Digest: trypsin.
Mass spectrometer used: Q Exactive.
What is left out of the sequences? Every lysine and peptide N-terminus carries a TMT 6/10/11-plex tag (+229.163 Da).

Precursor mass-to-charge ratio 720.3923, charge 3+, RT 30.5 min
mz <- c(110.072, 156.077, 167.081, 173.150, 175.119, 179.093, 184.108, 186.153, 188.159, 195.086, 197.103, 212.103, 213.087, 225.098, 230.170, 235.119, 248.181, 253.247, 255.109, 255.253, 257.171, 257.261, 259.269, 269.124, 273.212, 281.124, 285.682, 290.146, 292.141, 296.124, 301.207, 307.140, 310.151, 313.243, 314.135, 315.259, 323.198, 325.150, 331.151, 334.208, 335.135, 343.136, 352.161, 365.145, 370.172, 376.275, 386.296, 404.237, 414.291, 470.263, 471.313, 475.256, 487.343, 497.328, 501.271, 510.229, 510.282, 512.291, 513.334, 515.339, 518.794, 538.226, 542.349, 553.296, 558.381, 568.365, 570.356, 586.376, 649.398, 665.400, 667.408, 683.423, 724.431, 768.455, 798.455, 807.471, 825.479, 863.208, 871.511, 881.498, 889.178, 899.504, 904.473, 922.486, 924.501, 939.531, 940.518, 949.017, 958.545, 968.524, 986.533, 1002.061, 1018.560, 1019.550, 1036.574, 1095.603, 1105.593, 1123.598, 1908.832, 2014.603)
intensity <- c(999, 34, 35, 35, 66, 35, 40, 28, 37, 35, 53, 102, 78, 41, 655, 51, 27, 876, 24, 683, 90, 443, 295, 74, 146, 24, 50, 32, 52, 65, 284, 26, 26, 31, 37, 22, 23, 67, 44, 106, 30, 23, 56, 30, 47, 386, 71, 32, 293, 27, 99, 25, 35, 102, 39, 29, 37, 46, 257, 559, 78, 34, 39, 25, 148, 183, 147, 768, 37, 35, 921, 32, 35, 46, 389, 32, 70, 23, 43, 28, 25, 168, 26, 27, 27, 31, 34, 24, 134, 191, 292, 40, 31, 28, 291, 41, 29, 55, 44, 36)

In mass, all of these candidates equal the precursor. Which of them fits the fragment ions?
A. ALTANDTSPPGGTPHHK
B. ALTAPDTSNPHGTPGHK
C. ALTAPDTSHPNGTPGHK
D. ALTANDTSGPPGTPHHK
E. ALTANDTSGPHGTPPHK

Choice C, ALTAPDTSHPNGTPGHK. The number of matched b and y ions is 7 for A, 17 for B, 21 for C, 7 for D and 7 for E.

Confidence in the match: 99%
Identified fragments: 110.072 is imm. H, 667.408 is y4, 586.376 is b4, 230.170 is tag ion, 515.339 is b3, 798.455 is b6, 376.275 is y1, 414.291 is b2, 986.533 is b8, 1036.574 is y8, 301.207 is b1, 513.334 is y2, 968.524 is b8-H2O, 568.365 is b4-H2O, 899.504 is b7, 558.381 is a4, 570.356 is y3, 273.212 is a1, 958.545 is a8, 334.208 is y4^2, 212.103 is int. PN, 497.328 is b3-H2O, 257.171 is y2^2, 518.794 is y8^2, 213.087 is int. PD, 269.124 is int. PNG, 386.296 is a2, 825.479 is y6, 296.124 is int. PDT-H2O, 1123.598 is b9, 197.103 is int. SH-CO, 292.141 is int. PGH, 235.119 is int. HP, 285.682 is y3^2, 370.172 is int. PNGT, 768.455 is y5, 871.511 is a7, 225.098 is int. SH, 1095.603 is a9, 184.108 is int. PN-CO, 649.398 is y4-H2O, 510.282 is y8-NH3^2, 314.135 is int. PDT, 487.343 is a3, 195.086 is int. GH, 538.226 is int. PDTSH, 807.471 is y6-H2O, 683.423 is b5, 404.237 is y6-H2O^2, 1018.560 is y8-H2O, 1105.593 is b9-H2O, 1019.550 is y8-NH3, 881.498 is b7-H2O, 470.263 is y7^2, 922.486 is y7-NH3, 553.296 is b9-H2O^2